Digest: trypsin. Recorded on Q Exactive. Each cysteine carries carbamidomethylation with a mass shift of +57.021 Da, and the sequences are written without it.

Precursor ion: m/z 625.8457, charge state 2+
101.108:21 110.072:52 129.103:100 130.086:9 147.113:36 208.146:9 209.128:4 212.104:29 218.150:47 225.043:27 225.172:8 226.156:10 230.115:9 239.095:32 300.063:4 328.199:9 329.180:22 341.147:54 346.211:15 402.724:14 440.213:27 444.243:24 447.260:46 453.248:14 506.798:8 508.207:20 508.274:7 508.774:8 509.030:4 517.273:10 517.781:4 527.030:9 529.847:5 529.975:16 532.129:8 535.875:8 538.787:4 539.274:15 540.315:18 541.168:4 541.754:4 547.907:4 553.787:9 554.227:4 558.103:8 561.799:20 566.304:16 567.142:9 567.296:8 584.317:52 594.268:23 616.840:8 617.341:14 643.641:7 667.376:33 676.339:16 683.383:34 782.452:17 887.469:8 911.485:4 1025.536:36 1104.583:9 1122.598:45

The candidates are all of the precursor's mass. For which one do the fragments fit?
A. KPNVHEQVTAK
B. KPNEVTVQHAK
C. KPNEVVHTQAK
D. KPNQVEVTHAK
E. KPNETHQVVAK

Chosen: C (KPNEVVHTQAK). Compare the matched b and y ions: 9 for A, 11 for B, 17 for C, 9 for D and 10 for E.

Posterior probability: 0.99
Assignments: y1 147.113 | y2 218.150 | y3 346.211 | y4 447.260 | y5 584.317 | y6 683.383 | y7 782.452 | y8 911.485 | y9 1025.536 | y10 1122.598 | y10^2 561.799 | b2 226.156 | b6 667.376 | b7^2 402.724 | b8^2 453.248 | b9^2 517.273 | b10 1104.583 | y1-18 129.103 | y1-17 130.086 | y3-18 328.199 | y3-17 329.180 | y5-18 566.304 | y5-17 567.296 | b2-18 208.146 | b2-17 209.128 | b8-18 887.469 | b8-18^2 444.243 | b9-18^2 508.274 | a1 101.108 | parent-18^2 616.840 | parent-17^2 617.341 | internal PN 212.104 | internal TQ 230.115 | internal PNE 341.147 | internal PNEV 440.213 | internal PNEVVH 676.339 | imm H 110.072 | b9-18^2 M+1 508.774